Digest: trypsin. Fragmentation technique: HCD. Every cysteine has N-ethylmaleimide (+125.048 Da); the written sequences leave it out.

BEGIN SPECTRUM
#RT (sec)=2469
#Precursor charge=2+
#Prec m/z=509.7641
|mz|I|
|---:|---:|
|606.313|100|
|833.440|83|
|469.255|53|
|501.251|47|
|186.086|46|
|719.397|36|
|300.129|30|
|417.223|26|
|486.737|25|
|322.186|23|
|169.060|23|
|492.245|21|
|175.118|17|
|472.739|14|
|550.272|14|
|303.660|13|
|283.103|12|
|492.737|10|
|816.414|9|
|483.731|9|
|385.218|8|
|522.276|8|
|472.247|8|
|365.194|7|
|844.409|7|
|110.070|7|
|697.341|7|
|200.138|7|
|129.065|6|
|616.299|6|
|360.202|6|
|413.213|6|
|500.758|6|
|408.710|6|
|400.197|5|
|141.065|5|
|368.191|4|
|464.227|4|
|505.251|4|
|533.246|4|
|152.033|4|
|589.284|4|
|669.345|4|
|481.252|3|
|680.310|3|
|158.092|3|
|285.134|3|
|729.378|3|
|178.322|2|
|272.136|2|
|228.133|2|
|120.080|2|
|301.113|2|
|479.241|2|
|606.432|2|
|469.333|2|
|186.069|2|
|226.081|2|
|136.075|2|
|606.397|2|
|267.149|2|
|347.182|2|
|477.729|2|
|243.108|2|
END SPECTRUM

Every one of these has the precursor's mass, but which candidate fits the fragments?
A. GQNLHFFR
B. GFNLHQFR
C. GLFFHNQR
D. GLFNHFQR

A (GQNLHFFR). Looking at matched b and y ions, we get 16 for A, 5 for B, 4 for C and 3 for D.

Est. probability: 99%
Peak labels: 175.118 -> y1, 322.186 -> y2, 469.255 -> y3, 606.313 -> y4, 303.660 -> y4 2+, 719.397 -> y5, 360.202 -> y5 2+, 833.440 -> y6, 417.223 -> y6 2+, 481.252 -> y7 2+, 186.086 -> b2, 300.129 -> b3, 413.213 -> b4, 550.272 -> b5, 697.341 -> b6, 844.409 -> b7, 589.284 -> y4-NH3, 816.414 -> y6-NH3, 408.710 -> y6-NH3 2+, 472.739 -> y7-NH3 2+, 169.060 -> b2-NH3, 283.103 -> b3-NH3, 533.246 -> b5-NH3, 680.310 -> b6-NH3, 158.092 -> a2, 272.136 -> a3, 385.218 -> a4, 522.276 -> a5, 669.345 -> a6, 500.758 -> p-H2O 2+, 501.251 -> p-NH3 2+, 200.138 -> internal NL-CO, 228.133 -> internal NL, 243.108 -> internal QN, 285.134 -> internal HF, 365.194 -> internal NLH, 110.070 -> Imm-H, 120.080 -> Imm-F